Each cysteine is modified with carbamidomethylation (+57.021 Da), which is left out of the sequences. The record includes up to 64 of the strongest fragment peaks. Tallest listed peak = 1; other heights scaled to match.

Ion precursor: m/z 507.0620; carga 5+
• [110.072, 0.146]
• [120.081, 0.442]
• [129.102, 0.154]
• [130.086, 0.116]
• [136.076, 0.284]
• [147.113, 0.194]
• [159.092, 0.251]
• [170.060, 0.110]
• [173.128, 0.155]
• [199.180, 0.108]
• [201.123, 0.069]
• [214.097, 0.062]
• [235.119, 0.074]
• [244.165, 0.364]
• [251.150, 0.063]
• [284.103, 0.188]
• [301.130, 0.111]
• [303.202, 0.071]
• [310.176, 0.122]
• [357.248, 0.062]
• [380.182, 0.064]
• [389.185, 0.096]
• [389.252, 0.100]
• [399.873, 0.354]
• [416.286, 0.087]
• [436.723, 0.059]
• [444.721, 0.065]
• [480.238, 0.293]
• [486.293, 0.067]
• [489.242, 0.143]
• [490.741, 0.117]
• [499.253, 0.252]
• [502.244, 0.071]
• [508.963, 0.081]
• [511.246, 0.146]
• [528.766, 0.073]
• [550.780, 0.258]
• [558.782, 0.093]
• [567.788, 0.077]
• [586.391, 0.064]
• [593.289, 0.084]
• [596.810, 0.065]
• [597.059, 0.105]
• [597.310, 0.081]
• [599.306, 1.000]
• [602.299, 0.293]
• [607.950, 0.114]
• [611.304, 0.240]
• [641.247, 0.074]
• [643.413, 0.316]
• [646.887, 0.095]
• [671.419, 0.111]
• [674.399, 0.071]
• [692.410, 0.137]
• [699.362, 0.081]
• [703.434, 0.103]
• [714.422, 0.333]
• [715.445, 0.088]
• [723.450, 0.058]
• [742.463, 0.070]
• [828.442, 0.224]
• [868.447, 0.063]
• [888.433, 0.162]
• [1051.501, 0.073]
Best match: FPHSNLTHSLSLPWRPSTYYK
Assignment confidence: 90%
Close rivals: none close
Elemental formula: C119H171N31O31 | Monoisotopic mass: 2530.2757 Da | Cleavages seen: 7 of 20 | Protein's organism: Homo sapiens | Precursor neutral mass: 2530.274 Da | Order not shown by the fragments: F1-S9, W14-Y19
Interpreted peaks:
• [110.072, 0.146] imm. H
• [120.081, 0.442] imm. F
• [129.102, 0.154] y1-H2O
• [130.086, 0.116] y1-NH3
• [136.076, 0.284] imm. Y
• [147.113, 0.194] y1
• [159.092, 0.251] imm. W
• [170.060, 0.110] n/a
• [173.128, 0.155] SL-CO internal
• [199.180, 0.108] n/a
• [201.123, 0.069] SL internal
• [214.097, 0.062] n/a
• [235.119, 0.074] PH internal
• [244.165, 0.364] n/a
• [251.150, 0.063] n/a
• [284.103, 0.188] n/a
• [301.130, 0.111] n/a
• [303.202, 0.071] n/a
• [310.176, 0.122] y2
• [357.248, 0.062] n/a
• [380.182, 0.064] n/a
• [389.185, 0.096] n/a
• [389.252, 0.100] n/a
• [399.873, 0.354] y9^3+
• [416.286, 0.087] n/a
• [436.723, 0.059] n/a
• [444.721, 0.065] n/a
• [480.238, 0.293] n/a
• [486.293, 0.067] n/a
• [489.242, 0.143] n/a
• [490.741, 0.117] n/a
• [499.253, 0.252] n/a
• [502.244, 0.071] b9-H2O^2+
• [508.963, 0.081] n/a
• [511.246, 0.146] b9^2+
• [528.766, 0.073] n/a
• [550.780, 0.258] y8^2+
• [558.782, 0.093] b10-H2O^2+
• [567.788, 0.077] b10^2+
• [586.391, 0.064] n/a
• [593.289, 0.084] n/a
• [596.810, 0.065] n/a
• [597.059, 0.105] n/a
• [597.310, 0.081] n/a
• [599.306, 1.000] y9^2+
• [602.299, 0.293] b11-H2O^2+
• [607.950, 0.114] n/a
• [611.304, 0.240] b11^2+
• [641.247, 0.074] n/a
• [643.413, 0.316] n/a
• [646.887, 0.095] n/a
• [671.419, 0.111] n/a
• [674.399, 0.071] n/a
• [692.410, 0.137] n/a
• [699.362, 0.081] y11^2+
• [703.434, 0.103] n/a
• [714.422, 0.333] n/a
• [715.445, 0.088] n/a
• [723.450, 0.058] n/a
• [742.463, 0.070] n/a
• [828.442, 0.224] n/a
• [868.447, 0.063] n/a
• [888.433, 0.162] n/a
• [1051.501, 0.073] n/a

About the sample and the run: The sample originates from Homo sapiens. The enzyme used for digestion was trypsin. Precursors were fragmented using HCD.